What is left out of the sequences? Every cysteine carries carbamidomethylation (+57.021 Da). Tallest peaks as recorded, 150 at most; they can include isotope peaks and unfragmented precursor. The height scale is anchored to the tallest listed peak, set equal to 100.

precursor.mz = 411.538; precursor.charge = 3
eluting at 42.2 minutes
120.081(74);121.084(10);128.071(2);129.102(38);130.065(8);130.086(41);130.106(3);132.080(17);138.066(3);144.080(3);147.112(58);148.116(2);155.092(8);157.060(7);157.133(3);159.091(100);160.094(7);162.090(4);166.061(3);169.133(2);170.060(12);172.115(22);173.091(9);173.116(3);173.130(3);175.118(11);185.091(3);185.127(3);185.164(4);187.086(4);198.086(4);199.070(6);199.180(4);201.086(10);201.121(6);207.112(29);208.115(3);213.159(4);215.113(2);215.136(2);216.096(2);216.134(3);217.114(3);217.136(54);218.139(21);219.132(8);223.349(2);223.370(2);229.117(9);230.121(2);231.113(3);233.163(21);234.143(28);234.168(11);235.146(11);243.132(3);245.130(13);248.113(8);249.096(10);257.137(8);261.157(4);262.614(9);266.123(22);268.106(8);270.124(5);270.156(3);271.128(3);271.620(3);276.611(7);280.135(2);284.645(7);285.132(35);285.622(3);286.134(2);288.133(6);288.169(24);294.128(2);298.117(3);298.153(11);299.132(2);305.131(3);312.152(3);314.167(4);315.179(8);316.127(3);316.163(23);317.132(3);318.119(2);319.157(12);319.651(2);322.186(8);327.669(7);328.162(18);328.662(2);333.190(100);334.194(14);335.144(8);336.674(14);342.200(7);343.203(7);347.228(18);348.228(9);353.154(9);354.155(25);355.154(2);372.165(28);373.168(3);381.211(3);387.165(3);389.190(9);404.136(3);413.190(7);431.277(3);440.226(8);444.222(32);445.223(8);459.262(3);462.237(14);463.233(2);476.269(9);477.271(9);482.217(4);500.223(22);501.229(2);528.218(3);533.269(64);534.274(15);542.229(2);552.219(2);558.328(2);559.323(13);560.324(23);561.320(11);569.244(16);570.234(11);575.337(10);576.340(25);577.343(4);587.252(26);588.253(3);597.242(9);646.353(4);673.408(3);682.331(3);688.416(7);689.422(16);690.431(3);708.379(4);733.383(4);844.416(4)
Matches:
- SFHQSLAEWK	almost certain, 99%
Elemental formula: C57H81N15O16 | Calculated mass: 1231.5986 Da | Matched intensity: 55% | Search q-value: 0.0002 | Species: Mus musculus | Measured neutral mass: 1231.592 Da
Fragment ions: 159.09 is imm(W), 333.19 is y2+, 120.08 is imm(F), 533.27 is y4+, 147.11 is y1+, 130.09 is y1-NH3+, 129.10 is y1-H2O+, 285.13 is FH internal, 444.22 is y3-H2O+, 207.11 is a2+, 372.17 is b3+, 587.25 is b5+, 354.16 is b3-H2O+, 316.16 is y2-NH3+, 266.12 is HQ internal, 500.22 is b4+, 569.24 is b5-H2O+, 534.27 is y4+ 13C, 334.19 is y2+ 13C, 462.24 is y3+, 201.09 is AE internal, 121.08 is imm(F) 13C, 173.09 is AE-CO internal, 353.15 is HQS internal, 257.14 is FH-CO internal, 335.14 is HQS-H2O internal, 315.18 is y2-H2O+, 445.22 is y3-H2O+ 13C, 413.19 is FHQ internal, 160.09 is imm(W) 13C, 288.13 is EW-CO internal, 201.12 is SL internal, 646.35 is y5+, 198.09 is QS-H2O internal, 482.22 is b4-H2O+, 844.42 is y7-NH3+, 733.38 is y6+, 298.12 is EW-H2O internal, 157.13 is LA-CO internal, 185.13 is LA internal, 588.25 is b5+ 13C, 682.33 is b6-H2O+, 316.13 is EW internal, 208.12 is a2+ 13C, 387.17 is AEW internal, 130.11 is y1-H2O+ 13C, 173.13 is SL-CO internal, 373.17 is b3+ 13C, 294.13 is b5++, 501.23 is b4+ 13C, 216.10 is QS internal, 148.12 is y1+ 13C, 286.13 is FH internal 13C

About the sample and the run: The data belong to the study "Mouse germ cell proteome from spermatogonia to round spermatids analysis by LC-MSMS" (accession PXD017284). The sample under study is from Mus musculus. Sample conditions: material: male germ cells; fraction: fraction 3. Protease for the digest: trypsin. Spectra from Q Exactive HF, fragmentation method HCD.